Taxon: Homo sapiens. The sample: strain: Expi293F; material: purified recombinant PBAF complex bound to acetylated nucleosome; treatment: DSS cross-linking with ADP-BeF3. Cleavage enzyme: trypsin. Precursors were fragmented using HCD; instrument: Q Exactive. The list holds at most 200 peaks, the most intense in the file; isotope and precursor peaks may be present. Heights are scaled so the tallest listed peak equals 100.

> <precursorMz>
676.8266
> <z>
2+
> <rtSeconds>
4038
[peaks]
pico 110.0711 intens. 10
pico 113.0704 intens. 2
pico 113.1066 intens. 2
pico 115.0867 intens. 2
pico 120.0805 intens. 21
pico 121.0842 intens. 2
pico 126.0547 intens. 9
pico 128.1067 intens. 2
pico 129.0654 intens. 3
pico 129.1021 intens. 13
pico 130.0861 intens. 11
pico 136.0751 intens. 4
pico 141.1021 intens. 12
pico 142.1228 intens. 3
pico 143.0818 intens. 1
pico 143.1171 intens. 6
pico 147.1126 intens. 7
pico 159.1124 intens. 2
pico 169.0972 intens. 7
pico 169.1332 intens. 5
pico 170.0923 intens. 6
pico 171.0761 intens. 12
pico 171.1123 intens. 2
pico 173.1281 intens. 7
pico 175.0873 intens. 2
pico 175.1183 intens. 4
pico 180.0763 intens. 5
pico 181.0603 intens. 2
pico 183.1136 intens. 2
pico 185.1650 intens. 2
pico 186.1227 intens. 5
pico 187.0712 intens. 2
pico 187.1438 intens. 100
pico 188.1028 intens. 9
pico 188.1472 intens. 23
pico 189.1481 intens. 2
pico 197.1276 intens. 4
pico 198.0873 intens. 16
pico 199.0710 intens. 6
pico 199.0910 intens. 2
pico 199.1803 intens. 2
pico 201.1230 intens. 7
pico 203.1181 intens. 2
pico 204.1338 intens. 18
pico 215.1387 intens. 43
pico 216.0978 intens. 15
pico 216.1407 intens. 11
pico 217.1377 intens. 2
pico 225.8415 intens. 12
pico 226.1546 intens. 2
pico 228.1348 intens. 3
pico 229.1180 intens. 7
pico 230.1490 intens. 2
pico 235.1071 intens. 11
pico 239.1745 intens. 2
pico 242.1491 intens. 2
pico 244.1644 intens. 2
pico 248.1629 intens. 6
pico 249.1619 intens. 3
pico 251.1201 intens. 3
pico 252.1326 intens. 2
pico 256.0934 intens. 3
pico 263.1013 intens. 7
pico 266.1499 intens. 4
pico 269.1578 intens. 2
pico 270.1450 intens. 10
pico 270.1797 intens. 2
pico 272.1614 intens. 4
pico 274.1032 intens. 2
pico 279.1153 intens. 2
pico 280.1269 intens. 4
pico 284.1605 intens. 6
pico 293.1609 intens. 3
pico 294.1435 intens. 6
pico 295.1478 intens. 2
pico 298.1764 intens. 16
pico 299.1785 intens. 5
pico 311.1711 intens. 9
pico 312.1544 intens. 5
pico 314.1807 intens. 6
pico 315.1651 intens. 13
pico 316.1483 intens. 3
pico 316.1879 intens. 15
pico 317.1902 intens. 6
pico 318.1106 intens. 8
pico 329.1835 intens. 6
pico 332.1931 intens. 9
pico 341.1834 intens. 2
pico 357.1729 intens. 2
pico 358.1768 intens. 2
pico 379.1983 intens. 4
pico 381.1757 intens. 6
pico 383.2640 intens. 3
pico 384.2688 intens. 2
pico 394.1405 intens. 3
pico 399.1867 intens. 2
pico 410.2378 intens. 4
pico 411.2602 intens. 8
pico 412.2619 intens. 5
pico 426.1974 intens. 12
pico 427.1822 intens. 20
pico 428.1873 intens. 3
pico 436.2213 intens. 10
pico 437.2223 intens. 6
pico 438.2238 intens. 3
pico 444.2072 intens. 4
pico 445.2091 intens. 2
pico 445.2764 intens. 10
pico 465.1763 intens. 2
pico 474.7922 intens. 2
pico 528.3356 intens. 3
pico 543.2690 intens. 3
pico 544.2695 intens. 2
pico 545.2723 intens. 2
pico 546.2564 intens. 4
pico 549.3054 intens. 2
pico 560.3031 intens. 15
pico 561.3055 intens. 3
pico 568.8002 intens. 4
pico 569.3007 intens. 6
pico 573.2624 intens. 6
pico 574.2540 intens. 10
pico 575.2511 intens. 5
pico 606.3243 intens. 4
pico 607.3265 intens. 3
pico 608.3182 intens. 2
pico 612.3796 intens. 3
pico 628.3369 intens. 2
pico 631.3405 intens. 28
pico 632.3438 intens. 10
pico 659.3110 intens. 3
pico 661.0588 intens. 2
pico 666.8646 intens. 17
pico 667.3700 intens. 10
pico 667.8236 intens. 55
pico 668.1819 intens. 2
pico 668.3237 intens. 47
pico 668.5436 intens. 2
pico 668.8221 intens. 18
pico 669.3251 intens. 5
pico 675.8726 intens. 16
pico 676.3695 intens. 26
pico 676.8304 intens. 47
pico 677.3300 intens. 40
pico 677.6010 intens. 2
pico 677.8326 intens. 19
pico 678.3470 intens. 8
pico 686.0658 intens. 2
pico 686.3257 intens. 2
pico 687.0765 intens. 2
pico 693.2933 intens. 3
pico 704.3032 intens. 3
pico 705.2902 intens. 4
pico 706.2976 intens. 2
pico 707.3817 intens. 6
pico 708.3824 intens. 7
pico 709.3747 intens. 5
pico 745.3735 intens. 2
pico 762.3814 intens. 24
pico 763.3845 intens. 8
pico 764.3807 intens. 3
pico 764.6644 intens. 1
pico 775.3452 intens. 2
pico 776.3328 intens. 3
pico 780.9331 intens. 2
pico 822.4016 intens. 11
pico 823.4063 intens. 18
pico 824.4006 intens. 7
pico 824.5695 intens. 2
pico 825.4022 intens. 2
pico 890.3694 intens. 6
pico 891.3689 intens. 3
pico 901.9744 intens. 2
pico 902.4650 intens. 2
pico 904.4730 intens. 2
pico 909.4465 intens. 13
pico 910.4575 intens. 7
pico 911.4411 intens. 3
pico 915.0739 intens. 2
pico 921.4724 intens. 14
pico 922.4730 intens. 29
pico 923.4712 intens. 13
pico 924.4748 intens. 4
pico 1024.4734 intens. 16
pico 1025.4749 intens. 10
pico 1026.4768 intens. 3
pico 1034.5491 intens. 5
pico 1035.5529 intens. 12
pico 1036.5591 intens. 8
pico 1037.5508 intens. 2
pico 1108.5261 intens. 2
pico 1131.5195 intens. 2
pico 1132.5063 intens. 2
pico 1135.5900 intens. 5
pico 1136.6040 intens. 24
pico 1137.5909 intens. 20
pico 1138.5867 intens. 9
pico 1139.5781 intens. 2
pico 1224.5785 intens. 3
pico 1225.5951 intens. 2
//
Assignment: no reliable match
Precursor neutral mass: 1351.639 Da